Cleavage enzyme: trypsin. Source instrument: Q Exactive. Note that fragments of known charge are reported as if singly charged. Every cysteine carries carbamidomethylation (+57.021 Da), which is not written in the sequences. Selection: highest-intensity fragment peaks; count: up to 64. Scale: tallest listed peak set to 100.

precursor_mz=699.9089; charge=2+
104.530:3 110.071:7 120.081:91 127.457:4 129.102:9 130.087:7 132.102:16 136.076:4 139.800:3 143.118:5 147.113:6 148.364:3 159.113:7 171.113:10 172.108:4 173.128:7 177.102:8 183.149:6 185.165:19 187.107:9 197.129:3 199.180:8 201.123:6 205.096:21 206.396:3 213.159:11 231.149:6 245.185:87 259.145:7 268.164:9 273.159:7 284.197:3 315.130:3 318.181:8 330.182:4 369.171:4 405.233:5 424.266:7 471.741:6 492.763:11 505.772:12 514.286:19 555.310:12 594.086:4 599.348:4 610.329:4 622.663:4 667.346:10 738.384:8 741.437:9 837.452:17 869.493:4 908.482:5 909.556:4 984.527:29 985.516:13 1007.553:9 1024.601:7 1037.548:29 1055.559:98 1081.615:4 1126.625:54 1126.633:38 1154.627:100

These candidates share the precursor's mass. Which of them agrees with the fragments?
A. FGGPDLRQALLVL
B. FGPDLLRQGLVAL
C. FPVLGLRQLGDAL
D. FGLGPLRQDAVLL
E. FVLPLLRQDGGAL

Best fit: D
Count of matched b and y ions: 4 for A, 4 for B, 1 for C, 12 for D and 1 for E.

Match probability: 0.99
Annotated peaks: imm F = 120.08, y1+ = 132.10, int. GL-CO = 143.12, int. GL = 171.11, a2+ = 177.10, int. VL-CO = 185.17, b2+ = 205.10, int. VL = 213.16, y2+ = 245.19, int. LGP = 268.16, int. AVL = 284.20, int. QDA = 315.13, b3+ = 318.18, int. GPLR = 424.27, b9++ = 492.76, int. PLRQD = 610.33, b7+ = 741.44, b8+ = 869.49, y8-H2O+ = 909.56, b9+ = 984.53, y9+ = 1024.60, b10-H2O+ = 1037.55, b10+ = 1055.56, y10+ = 1081.62, a11+ = 1126.63, b11+ = 1154.63